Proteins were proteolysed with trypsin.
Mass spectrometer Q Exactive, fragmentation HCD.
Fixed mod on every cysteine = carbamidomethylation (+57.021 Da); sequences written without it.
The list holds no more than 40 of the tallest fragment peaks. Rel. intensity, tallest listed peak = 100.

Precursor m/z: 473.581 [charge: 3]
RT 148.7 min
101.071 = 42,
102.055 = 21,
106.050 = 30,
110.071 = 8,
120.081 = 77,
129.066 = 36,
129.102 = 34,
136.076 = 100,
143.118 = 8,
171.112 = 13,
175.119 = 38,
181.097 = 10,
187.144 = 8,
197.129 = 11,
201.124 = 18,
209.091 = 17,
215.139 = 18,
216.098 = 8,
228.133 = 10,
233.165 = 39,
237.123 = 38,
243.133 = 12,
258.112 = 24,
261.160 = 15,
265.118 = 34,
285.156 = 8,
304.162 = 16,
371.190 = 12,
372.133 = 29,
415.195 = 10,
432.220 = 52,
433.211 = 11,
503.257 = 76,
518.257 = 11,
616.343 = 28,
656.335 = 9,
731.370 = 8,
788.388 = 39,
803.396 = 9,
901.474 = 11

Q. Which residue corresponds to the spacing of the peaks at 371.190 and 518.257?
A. The spacing comes out at 147.067. That corresponds to phenylalanine (F), residue mass 147.068.

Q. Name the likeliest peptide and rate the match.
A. GAEIFIGDLAQER 99%

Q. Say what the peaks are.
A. y1 at 175.119; y2 at 304.162; y3 at 432.220; y4 at 503.257; y5 at 616.343; y6 at 731.370; y7 at 788.388; y8 at 901.474; b2 at 129.066; b3 at 258.112; b4 at 371.190; b5 at 518.257; b8 at 803.396; y3-NH3 at 415.195; a2 at 101.071; IG-CO internal at 143.118; IG internal at 171.112; EI-CO internal at 215.139; IF-CO internal at 233.165; EI internal at 243.133; IF internal at 261.160; FIGD internal at 433.211; imm. E at 102.055; imm. F at 120.081

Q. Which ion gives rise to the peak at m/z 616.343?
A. The peak at m/z 616.343 comes from y5, that is, the last 5 residues (LAQER), charge 1+.

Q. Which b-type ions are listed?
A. b2, b3, b4, b5 and b8.

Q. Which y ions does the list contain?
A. y1, y2, y3, y4, y5, y6, y7 and y8.

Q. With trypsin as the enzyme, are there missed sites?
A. There are none.